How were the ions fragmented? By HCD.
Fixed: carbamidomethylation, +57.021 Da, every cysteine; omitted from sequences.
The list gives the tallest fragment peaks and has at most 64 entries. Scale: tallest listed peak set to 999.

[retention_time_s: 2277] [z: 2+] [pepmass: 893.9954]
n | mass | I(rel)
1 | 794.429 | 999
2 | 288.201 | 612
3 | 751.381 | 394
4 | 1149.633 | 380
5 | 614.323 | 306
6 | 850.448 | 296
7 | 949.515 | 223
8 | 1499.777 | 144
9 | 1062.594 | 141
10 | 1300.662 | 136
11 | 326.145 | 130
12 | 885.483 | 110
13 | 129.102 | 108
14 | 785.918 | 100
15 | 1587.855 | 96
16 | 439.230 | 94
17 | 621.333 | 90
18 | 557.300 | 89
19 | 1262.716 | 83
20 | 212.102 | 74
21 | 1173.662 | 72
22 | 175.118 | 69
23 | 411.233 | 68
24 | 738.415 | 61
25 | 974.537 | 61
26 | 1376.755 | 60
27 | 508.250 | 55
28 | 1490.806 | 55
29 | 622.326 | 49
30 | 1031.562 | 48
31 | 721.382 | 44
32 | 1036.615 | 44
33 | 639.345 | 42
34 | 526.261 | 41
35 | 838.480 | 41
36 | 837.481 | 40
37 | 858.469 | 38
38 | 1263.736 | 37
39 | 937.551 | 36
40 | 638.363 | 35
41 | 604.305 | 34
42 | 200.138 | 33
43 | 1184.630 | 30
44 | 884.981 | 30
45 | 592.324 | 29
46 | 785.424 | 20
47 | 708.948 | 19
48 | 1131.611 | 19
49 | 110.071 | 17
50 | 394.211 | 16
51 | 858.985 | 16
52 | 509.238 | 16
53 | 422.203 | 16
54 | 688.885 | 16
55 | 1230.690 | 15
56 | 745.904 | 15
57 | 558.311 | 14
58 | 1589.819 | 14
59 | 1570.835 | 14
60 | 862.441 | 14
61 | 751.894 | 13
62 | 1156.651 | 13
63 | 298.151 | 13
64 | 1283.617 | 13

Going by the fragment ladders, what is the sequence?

At charge 2+, a precursor m/z of 893.9954 gives a neutral mass of 1785.976 Da.

y ions in order from the C-terminus, measured from water plus a proton (19.018):
y1 175.118: +156.100 = R
y2 288.201: +113.083 = L/I
y? 557.300: +269.099 = an unresolved gap
y? 614.323: +57.023 = G
y? 751.381: +137.058 = H
y? 850.448: +99.067 = V
y? 949.515: +99.067 = V
y? 1062.594: +113.079 = L/I
y? 1149.633: +87.039 = S
y? 1262.716: +113.083 = L/I
y? 1376.755: +114.039 = N
y? 1490.806: +114.051 = N
y? 1587.855: +97.049 = P
MH+ - last y ion: 199.13 = a gap that fits A + K (order open)

Here is the b series, read from the N-terminus and starting from a proton (1.007):
b2 200.138: +199.131 = a gap that fits A + K (order open)
b4 411.233: +211.095 = a gap that fits N + P (order open)
b6 638.363: +227.130 = a gap that fits A + R, or L/I + N, or Q + V (order open)
b8 838.480: +200.117 = a gap that fits L/I + S, or T + V (order open)
b9 937.551: +99.071 = V
b10 1036.615: +99.064 = V
b11 1173.662: +137.047 = H
b12 1230.690: +57.028 = G
b? 1499.777: +269.087 = an unresolved gap
Subtract the last b ion from the whole peptide (MH+, less water): 269.20 = a gap that fits L/I + R (order open)

Putting the steps together: {199.131}PNNLSLVVHG{269.087}LR. This is not a full sequence. Leu and Ile weigh the same, so both are written L.

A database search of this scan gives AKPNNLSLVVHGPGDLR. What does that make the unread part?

AK accounts for the 199.131 gap (calc. 199.132).
PGD accounts for the 269.087 gap (calc. 269.101).
Total: 1785.985 Da calculated, 1785.976 Da from the precursor.

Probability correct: 99%
Annotation: {"y(15) 2+": 794.429, "y(2)": 288.201, "y(7)": 751.381, "y(11)": 1149.633, "y(6)": 614.323, "y(8)": 850.448, "y(9)": 949.515, "b(15)": 1499.777, "y(10)": 1062.594, "int PNN": 326.145, "parent-NH3 2+": 885.483, "y(15)-NH3 2+": 785.918, "y(15)": 1587.855, "int PNNL": 439.230, "b(6)-NH3": 621.333, "y(5)": 557.300, "y(12)": 1262.716, "int PN": 212.102, "b(11)": 1173.662, "y(1)": 175.118, "b(4)": 411.233, "y(13)": 1376.755, "b(5)-NH3": 508.250, "y(14)": 1490.806, "b(10)": 1036.615, "int PNNLSL": 639.345, "int PNNLS": 526.261, "b(8)": 838.480, "y(16) 2+": 858.469, "b(9)": 937.551, "b(6)": 638.363, "b(2)": 200.138, "parent-H2O 2+": 884.981, "y(15)-H2O 2+": 785.424, "y(11)-H2O": 1131.611, "imm H": 110.071, "b(4)-NH3": 394.211, "y(13) 2+": 688.885, "b(12)": 1230.690, "y(14) 2+": 745.904, "y(15)-NH3": 1570.835, "b(11)-NH3": 1156.651}